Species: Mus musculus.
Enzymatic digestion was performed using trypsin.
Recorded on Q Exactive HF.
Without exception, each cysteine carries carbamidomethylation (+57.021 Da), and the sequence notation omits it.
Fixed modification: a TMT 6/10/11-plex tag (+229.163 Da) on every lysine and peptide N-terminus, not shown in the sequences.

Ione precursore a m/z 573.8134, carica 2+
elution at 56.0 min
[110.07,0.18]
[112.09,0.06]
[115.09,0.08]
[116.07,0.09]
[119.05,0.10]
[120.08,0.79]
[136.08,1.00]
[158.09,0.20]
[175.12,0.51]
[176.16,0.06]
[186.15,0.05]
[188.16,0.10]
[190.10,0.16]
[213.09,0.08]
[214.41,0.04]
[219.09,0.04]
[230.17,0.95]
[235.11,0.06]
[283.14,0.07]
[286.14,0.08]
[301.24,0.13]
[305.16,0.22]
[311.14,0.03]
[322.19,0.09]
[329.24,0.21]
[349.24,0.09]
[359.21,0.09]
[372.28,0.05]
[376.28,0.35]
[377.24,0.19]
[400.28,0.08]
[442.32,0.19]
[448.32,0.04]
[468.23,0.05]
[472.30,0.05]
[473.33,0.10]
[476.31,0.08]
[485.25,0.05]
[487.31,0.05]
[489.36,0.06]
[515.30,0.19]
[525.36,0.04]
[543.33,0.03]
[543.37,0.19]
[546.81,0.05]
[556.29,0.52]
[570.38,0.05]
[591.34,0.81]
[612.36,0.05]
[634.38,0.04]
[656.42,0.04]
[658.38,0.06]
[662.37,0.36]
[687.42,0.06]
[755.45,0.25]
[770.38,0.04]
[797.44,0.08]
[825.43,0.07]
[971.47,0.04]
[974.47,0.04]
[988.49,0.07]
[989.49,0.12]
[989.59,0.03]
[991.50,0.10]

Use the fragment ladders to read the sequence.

The precursor m/z of 573.8134 at charge 2+ translates to a neutral mass of 1145.612 Da.

From a start of water plus a proton (19.018), the y ions read from the C-terminal end:
y1 175.12: +156.10 = R
y2 322.19: +147.07 = F
y3 485.25: +163.06 = Y
y4 556.29: +71.04 = A
y6 770.38: +214.09 = possibly D + V
Gap between the last y ion and the whole peptide (MH+): 376.24 = F with the terminal +229.16

b ions in order from the N-terminus, measured from a proton (1.007):
b1 377.24: +376.23 = F with the terminal +229.16
b2 476.31: +99.07 = V
b3 591.34: +115.03 = D
b4 662.37: +71.03 = A
b5 825.43: +163.06 = Y
Delta mass, final b ion to full peptide (MH+ minus water): 303.18 = possibly F + R

The matching sequence is FVDAYFR, which has a calculated mass of 1145.607 Da.

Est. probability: 0.99
Annotated peaks: immonium R-NH3 at 112.09 | immonium F at 120.08 | immonium Y at 136.08 | y1-NH3 at 158.09 | y1 at 175.12 | whole tag at 230.17 | int(AY) at 235.11 | int(YF-CO) at 283.14 | int(VDA) at 286.14 | y2-NH3 at 305.16 | int(YF) at 311.14 | y2 at 322.19 | a1 at 349.24 | b1 at 377.24 | a2 at 448.32 | y3-NH3 at 468.23 | b2 at 476.31 | y3 at 485.25 | y4 at 556.29 | b3 at 591.34 | a4 at 634.38 | b4 at 662.37 | y6 at 770.38 | a5 at 797.44 | b5 at 825.43